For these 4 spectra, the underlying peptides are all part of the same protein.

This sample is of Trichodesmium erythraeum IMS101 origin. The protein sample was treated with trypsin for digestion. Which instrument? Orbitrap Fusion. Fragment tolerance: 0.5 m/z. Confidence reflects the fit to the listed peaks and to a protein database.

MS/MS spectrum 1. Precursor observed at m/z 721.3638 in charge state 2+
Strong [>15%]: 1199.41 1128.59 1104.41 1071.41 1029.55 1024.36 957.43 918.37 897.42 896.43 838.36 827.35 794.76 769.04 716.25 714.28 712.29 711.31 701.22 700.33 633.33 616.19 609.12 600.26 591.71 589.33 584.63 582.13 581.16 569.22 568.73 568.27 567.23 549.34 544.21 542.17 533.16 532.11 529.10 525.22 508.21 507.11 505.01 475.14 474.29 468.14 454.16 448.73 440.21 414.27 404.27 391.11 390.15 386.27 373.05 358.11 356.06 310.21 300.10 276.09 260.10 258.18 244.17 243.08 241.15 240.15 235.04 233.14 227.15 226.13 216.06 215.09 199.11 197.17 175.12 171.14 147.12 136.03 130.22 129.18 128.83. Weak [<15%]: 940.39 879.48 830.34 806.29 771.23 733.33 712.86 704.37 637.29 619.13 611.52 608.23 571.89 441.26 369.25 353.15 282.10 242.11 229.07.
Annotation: 129.18 [y1-H2O] | 136.03 [imm. Y] | 147.12 [y1] | 215.09 [a2] | 243.08 [b2] | 258.18 [y2-NH3] | 353.15 [b3-H2O] | 404.27 [y3] | 414.27 [y6++] | 468.14 [b4-H2O] | 567.23 [y4] | 600.26 [y9++] | 711.31 [b6-NH3] | 712.29 [p-H2O++] | 714.28 [y5] | 827.35 [y6] | 1071.41 [y8] | 1199.41 [y9]
Candidates, best first:
  EIKDEIFYEQK, 0.99

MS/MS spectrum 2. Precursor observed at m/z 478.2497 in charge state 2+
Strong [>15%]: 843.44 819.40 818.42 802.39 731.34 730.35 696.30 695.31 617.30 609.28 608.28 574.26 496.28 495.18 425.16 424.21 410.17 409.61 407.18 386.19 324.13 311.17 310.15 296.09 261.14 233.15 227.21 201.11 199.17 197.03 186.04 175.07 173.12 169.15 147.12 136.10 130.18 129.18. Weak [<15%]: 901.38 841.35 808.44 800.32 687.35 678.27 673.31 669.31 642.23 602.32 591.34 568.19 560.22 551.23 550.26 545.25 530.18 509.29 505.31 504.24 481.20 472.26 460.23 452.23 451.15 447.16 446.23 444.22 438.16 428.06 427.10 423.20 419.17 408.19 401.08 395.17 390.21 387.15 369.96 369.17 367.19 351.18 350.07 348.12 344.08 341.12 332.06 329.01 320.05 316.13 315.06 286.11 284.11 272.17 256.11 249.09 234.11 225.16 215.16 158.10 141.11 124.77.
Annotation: 129.18 [y1-H2O] | 136.10 [imm. Y] | 147.12 [y1] | 233.15 [a2] | 261.14 [b2] | 310.15 [y2] | 320.05 [a3] | 348.12 [b3] | 407.18 [y3-NH3] | 408.19 [y3-NH3 M+1] | 424.21 [y3] | 495.18 [y4] | 496.28 [y4 M+1] | 608.28 [y5] | 695.31 [y6] | 808.44 [y7]
Candidates, best first:
  M[+15.9949]LSLANYK, 0.99

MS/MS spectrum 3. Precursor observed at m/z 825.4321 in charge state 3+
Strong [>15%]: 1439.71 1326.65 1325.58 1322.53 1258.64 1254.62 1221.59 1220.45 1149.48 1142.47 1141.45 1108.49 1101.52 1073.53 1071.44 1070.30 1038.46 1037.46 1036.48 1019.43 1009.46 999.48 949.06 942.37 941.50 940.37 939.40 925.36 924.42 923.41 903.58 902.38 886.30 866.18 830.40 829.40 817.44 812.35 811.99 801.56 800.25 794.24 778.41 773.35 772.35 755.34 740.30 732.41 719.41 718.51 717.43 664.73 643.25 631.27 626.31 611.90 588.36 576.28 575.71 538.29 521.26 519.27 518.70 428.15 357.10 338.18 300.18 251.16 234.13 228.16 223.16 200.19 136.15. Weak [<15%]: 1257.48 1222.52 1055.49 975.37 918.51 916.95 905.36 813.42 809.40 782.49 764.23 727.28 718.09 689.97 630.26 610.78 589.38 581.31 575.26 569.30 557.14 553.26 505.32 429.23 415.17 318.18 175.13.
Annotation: 136.15 [imm. Y] | 223.16 [a2] | 251.16 [b2] | 338.18 [b3] | 415.17 [y7++] | 518.70 [b10++] | 521.26 [y4-NH3] | 538.29 [y4] | 575.26 [b11++] | 610.78 [b12++] | 755.34 [y6-NH3] | 772.35 [y6] | 773.35 [y6 M+1] | 809.40 [b7] | 812.35 [y7-NH3] | 813.42 [y7-NH3 M+1] | 829.40 [y7] | 830.40 [y7 M+1] | 905.36 [b9-H2O] | 923.41 [b9] | 924.42 [b9 M+1] | 940.37 [y8-NH3] | 941.50 [y8-NH3 M+1] | 1019.43 [b10-NH3] | 1036.48 [b10] | 1037.46 [b10 M+1] | 1141.45 [y10] | 1142.47 [y10 M+1] | 1149.48 [b11] | 1254.62 [y11] | 1325.58 [y12] | 1326.65 [y12 M+1]
Candidates, best first:
  LHSQLDDGGLLALAIQGPHNNYK, 0.99

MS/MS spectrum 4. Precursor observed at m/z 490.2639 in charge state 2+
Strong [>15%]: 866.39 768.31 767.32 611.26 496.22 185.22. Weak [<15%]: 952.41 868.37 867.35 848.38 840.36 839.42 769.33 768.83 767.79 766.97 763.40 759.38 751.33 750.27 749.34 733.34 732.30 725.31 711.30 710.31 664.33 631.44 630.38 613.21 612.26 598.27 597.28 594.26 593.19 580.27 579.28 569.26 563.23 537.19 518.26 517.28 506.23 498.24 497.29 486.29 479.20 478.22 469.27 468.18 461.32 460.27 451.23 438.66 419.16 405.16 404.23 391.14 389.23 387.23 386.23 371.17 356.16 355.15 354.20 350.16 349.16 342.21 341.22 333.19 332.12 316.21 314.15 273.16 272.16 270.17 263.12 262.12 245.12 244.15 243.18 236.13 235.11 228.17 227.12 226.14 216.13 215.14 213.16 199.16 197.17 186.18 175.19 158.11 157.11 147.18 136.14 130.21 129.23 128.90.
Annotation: 157.11 [y1-H2O] | 158.11 [y1-NH3] | 175.19 [y1] | 185.22 [a2] | 213.16 [b2] | 245.12 [y2-NH3] | 262.12 [y2] | 270.17 [b3] | 332.12 [y3-NH3] | 341.22 [a4] | 349.16 [y3] | 478.22 [y4-H2O] | 479.20 [y4-NH3] | 496.22 [y4] | 497.29 [y4 M+1] | 594.26 [y5-NH3] | 611.26 [y5] | 612.26 [y5 M+1] | 710.31 [y6] | 711.30 [y6 M+1] | 749.34 [y7-H2O] | 767.32 [y7] | 866.39 [y8] | 867.35 [y8 M+1]
Candidates, best first:
  IVGVDFSSR, 0.99

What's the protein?
Methyltransferase type 12 (Tery_2156, Q113D4).

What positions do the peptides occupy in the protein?
MLSLANYK (54-61), IVGVDFSSR (62-70), LHSQLDDGGLLALAIQGPHNNYK (138-160), EIKDEIFYEQK (162-172).

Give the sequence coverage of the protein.
Covered: 51 of 234 residues = 22%.